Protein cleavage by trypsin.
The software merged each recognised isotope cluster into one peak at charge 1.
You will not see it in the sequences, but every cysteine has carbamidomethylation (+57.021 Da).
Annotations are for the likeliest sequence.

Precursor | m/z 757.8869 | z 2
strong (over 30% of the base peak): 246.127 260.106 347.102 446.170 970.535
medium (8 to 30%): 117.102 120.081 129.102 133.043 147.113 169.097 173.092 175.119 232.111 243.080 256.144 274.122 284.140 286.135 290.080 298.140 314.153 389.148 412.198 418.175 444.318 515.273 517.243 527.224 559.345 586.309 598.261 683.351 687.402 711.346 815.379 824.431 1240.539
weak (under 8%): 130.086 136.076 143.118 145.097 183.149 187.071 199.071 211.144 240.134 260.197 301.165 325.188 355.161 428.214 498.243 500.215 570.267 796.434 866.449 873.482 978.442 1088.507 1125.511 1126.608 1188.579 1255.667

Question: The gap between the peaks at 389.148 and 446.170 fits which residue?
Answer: Observed difference: 57.022. Matching residue: glycine (G). Residue mass: 57.021.

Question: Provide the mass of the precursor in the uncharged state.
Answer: Mass (neutral) 1513.759 Da, computed as (m/z − 1.00728) × 2.

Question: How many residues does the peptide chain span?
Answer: The peptide has 13 residues.

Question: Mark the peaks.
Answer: 129.10 -> y1-H2O; 130.09 -> y1-NH3; 133.04 -> immonium C(cam); 147.11 -> y1; 232.11 -> a2; 260.11 -> b2; 260.20 -> y2; 347.10 -> int. CEG; 389.15 -> b3; 412.20 -> int. PWQ; 418.18 -> a4; 428.21 -> int. QDAL; 444.32 -> y4; 446.17 -> b4; 527.22 -> b5-H2O; 559.35 -> y5; 598.26 -> int. PWQDA; 687.40 -> y6; 711.35 -> int. PWQDAL; 873.48 -> y7; 970.54 -> y8; 1255.67 -> y11

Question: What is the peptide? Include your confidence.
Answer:
  VCEGVPWQDALLK | very high, 99%

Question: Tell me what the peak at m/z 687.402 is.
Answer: The peak at m/z 687.402 comes from y6, that is, the last 6 residues (QDALLK), charge 1+.